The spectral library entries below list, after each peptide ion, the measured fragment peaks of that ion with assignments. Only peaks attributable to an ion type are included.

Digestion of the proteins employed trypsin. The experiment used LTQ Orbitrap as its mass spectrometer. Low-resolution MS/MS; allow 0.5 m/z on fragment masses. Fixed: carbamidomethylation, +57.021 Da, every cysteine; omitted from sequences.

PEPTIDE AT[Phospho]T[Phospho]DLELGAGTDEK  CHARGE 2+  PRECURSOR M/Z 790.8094
[451.11, 11] [b4-H3PO4]
[492.19, 8] [y4]
[549.33, 60] [y5]
[616.07, 22] [y12-H3PO4++]
[620.35, 18] [y6]
[662.17, 14] [b5]
[677.32, 100] [y7]
[678.47, 7] [y7 13C]
[806.29, 47] [b7-H3PO4]
[807.37, 9] [b7-H3PO4 13C]
[863.35, 12] [b8-H3PO4]
[919.44, 60] [y9]
[934.41, 20] [b9-H3PO4]
[1032.49, 42] [y10]
[1147.70, 11] [y11]
[1305.40, 12] [b12]
Confidence in the match: high, 99%

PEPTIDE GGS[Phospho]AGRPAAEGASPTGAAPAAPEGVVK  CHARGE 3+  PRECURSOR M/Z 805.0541
[434.25, 5] [y9++]
[526.32, 3] [b13-H3PO4++]
[566.18, 9] [b6]
[584.24, 3] [y13++]
[625.32, 4] [b15-H3PO4++]
[628.38, 9] [y6]
[629.42, 3] [y6 13C]
[633.05, 20] [y14++]
[653.92, 4] [b16-H3PO4++]
[674.33, 5] [b15++]
[676.40, 5] [y15++]
[689.48, 11] [b17-H3PO4++]
[699.43, 3] [y7]
[734.23, 2] [b8]
[738.34, 10] [b17++]
[867.43, 100] [y9]
[868.51, 31] [y9 13C]
[893.68, 12] [b21++]
[924.75, 8] [y21++]
[934.48, 3] [b10]
[938.48, 16] [y10]
[963.41, 5] [a11]
[1009.60, 5] [y11]
[1031.26, 3] [y23++]
[1062.36, 4] [b12]
[1063.55, 2] [b12 13C]
[1084.51, 5] [b25++]
[1131.41, 6] [b13-H2O]
[1149.47, 8] [b13]
[1150.45, 3] [b13 13C]
[1264.65, 3] [y14]
[1546.74, 3] [b18]
Confidence in the match: high, 99%